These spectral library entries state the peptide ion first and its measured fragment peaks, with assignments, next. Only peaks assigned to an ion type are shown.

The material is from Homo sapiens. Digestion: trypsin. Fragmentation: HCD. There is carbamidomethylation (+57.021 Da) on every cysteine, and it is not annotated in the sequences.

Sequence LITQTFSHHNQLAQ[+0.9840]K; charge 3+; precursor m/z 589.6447
129.102	22	y1-H2O
130.086	13	y1-NH3
147.113	17	y1
185.127	3	LA internal
187.144	3	IT-CO internal
199.180	100	a2
212.102	2	TQ-H2O internal
215.139	2	IT internal
227.175	19	b2
230.113	23	TQ internal
243.108	2	NQ internal
258.144	13	y2-H2O
276.154	11	y2
313.151	4	TQT-H2O internal
331.161	4	TQT internal
347.192	16	y3
460.275	2	y4
571.312	3	y5-NH3
581.286	7	b10-H2O++
702.374	8	y6
770.874	2	y13++
839.435	15	y7
976.497	3	y8
1063.527	8	y9
1210.610	4	y10
1311.630	7	y11
Conf.: confident

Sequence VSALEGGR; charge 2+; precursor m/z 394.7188
131.082	3	SA-CO internal
157.135	14	AL-CO internal
158.093	8	y1-NH3
159.077	4	SA internal
159.114	35	a2
169.098	31	b2-H2O
175.120	14	y1
185.130	6	AL internal
187.109	20	b2
215.115	2	y2-NH3
215.140	1	LE-CO internal
232.141	2	y2
240.136	31	b3-H2O
243.135	5	LE internal
258.146	6	b3
272.137	8	y3-NH3
272.163	5	SAL internal
289.163	62	y3
400.195	9	y4-H2O
401.178	5	y4-NH3
418.207	60	y4
514.266	3	y5-NH3
531.292	54	y5
584.318	1	y6-H2O
585.304	3	y6-NH3
602.329	100	y6
671.348	10	y7-H2O
689.361	88	y7
Conf.: confident

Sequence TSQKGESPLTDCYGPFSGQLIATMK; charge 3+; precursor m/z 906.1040
101.072	22	imm. Q
120.081	23	imm. F
127.087	11	GP-CO internal
129.103	47	y1-H2O
130.087	15	y1-NH3
133.043	21	imm. C(cam)
136.076	58	imm. Y
147.113	34	y1
155.082	18	GP internal
189.087	14	b2
216.098	22	SQ internal
217.134	28	PF-CO internal
245.129	15	PF internal
278.154	21	y2
379.201	36	y3
427.220	12	ESPL internal
450.239	61	y4
515.266	15	b10++
563.323	30	y5
572.778	13	b11++
596.824	59	y11++
625.335	16	y12++
631.305	21	b6
676.407	20	y6
700.326	15	b7-H2O
718.336	42	b7
861.488	56	y8
928.476	25	b9
948.519	79	y9
1029.527	13	b10
1095.587	28	y10
1144.549	24	b11
1192.641	91	y11
1249.664	100	y12
1304.588	13	b12
1412.728	19	y13
1467.643	11	b13
1524.666	13	b14
Conf.: confident

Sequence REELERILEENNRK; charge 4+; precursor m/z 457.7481
102.055	68	imm. E
112.087	11	imm. R-NH3
129.102	8	y1-H2O
130.086	8	y1-NH3
147.113	6	y1
209.131	7	y3++
257.640	11	y4-NH3++
266.153	23	y4++
269.123	10	b2-NH3
286.151	21	b2
303.214	10	y2
321.669	20	y5-H2O++
330.674	15	y5++
387.198	12	a3
398.701	6	b6-NH3++
400.230	12	y3-NH3
407.214	99	b6++
415.193	45	b3
417.256	34	y3
453.244	32	parent-H2O++++
453.492	68	parent-NH3++++
453.742	46	parent-NH3++++ M+1
463.756	58	b7++
514.275	22	y4-NH3
520.298	78	b8++
528.277	15	b4
531.299	37	y4
561.292	13	b13+++
561.622	17	b13+++ M+1
576.305	7	b9-NH3++
577.816	8	y9-NH3++
584.819	100	b9++
640.337	6	b10-H2O++
642.335	11	y5-H2O
643.318	15	y5-NH3
649.340	40	b10++
657.320	12	b5
660.342	17	y5
706.363	7	b11++
789.384	7	y6
796.391	6	b6-NH3
Conf.: confident

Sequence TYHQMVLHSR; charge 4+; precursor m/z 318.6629
104.053	3	imm. M
110.072	100	imm. H
136.076	34	imm. Y
175.119	17	y1
200.109	31	y3++
223.156	14	LH-CO internal
237.124	7	a2
251.151	13	LH internal
256.651	12	y4++
262.151	40	y2
266.125	6	HQ internal
273.134	8	YH-CO internal
301.130	33	YH internal
336.512	45	y8+++
381.200	8	y3-H2O
382.183	4	y3-NH3
390.866	39	y9+++
399.211	68	y3
426.729	27	y7-H2O++
427.219	13	y7-NH3++
429.188	12	YHQ internal
496.235	8	HQMV internal
504.264	11	y8++
512.295	31	y4
560.229	14	YHQM internal
611.364	14	y5
742.404	6	y6
870.461	5	y7
Conf.: probable